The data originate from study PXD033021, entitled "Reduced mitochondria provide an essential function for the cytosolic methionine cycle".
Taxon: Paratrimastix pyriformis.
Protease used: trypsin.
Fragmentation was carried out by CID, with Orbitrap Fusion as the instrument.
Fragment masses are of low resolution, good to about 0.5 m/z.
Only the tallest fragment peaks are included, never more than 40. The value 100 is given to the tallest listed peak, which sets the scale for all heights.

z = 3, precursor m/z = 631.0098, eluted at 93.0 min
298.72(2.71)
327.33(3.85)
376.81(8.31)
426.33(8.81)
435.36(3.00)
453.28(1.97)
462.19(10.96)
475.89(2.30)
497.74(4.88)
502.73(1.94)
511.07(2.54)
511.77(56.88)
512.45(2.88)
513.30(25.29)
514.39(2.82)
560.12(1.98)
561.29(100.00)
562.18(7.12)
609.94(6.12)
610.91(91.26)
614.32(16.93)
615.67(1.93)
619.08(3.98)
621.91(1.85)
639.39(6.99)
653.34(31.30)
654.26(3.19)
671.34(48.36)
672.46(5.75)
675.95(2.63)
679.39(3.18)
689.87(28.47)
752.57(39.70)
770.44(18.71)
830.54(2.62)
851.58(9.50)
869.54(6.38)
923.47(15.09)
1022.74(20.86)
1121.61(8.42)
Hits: {"[TMT6plex]-YTGQEDVVVGTPIAGR": "90%"}
Modifications: a TMT 6/10/11-plex tag on the N-terminus | Elemental formula: C80[13C]4H136N21[15N]O27 | Theoretical neutral mass: 1890.0050 Da | Error: +1.4 ppm | Share of listed intensity explained: 83% | Observed mass: 1890.008 Da
Peak identities: 513.30 (y(5)), 614.32 (y(6)), 671.34 (y(7)), 770.44 (y(8)), 869.54 (y(9)), 435.36 (y(9)++), 679.39 (b(4)), 923.47 (b(6)), 462.19 (b(6)++), 511.77 (b(7)++), 1121.61 (b(8)), 561.29 (b(8)++), 610.91 (b(9)++), 639.39 (b(10)++), 689.87 (b(11)++), 830.54 (b(14)++), 653.34 (y(7)-H2O), 376.81 (y(8)-H2O++), 851.58 (y(9)-H2O), 426.33 (y(9)-H2O++), 475.89 (y(10)-H2O++), 514.39 (y(5) 13C), 654.26 (y(7)-H2O 13C), 672.46 (y(7) 13C)